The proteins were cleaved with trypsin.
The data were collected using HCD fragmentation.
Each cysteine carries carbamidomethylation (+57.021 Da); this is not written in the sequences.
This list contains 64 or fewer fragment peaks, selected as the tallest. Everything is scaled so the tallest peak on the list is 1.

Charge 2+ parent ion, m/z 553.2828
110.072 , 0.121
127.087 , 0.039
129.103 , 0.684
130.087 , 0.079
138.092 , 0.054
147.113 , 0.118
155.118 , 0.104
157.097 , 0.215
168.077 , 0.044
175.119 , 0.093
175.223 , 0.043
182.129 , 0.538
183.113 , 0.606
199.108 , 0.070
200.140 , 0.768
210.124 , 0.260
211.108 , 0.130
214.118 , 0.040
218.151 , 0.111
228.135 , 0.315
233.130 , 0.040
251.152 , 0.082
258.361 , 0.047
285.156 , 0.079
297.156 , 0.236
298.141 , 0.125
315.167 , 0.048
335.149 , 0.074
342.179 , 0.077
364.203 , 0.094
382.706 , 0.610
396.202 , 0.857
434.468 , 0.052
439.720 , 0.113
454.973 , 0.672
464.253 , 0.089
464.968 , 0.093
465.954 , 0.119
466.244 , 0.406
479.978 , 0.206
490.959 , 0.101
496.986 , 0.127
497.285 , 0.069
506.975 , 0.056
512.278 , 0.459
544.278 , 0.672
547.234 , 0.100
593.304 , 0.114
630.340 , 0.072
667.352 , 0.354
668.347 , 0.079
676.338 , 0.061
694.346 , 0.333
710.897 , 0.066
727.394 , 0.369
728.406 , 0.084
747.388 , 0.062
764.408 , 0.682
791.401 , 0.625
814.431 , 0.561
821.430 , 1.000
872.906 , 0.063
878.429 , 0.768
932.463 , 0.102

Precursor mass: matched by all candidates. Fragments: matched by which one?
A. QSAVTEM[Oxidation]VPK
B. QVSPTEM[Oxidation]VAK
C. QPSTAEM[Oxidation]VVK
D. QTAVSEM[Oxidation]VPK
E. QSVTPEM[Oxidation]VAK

B: QVSPTEM[Oxidation]VAK. For the b and y ions, the match counts are 1 for A, 12 for B, 1 for C, 1 for D and 8 for E.

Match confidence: 99%
Peak assignments: 396.202 is y7²⁺ | 200.140 is a2 | 878.429 is y8 | 129.103 is y1-H2O | 544.278 is parent-H2O²⁺ | 791.401 is y7 | 814.431 is y8-CH4SO | 694.346 is y6 | 228.135 is b2 | 210.124 is b2-H2O | 297.156 is y5²⁺ | 211.108 is b2-NH3 | 298.141 is b3-NH3 | 147.113 is y1 | 593.304 is y5 | 439.720 is y8²⁺ | 218.151 is y2 | 364.203 is y7-CH4SO²⁺ | 464.253 is y4 | 130.087 is y1-NH3 | 676.338 is y6-H2O | 315.167 is b3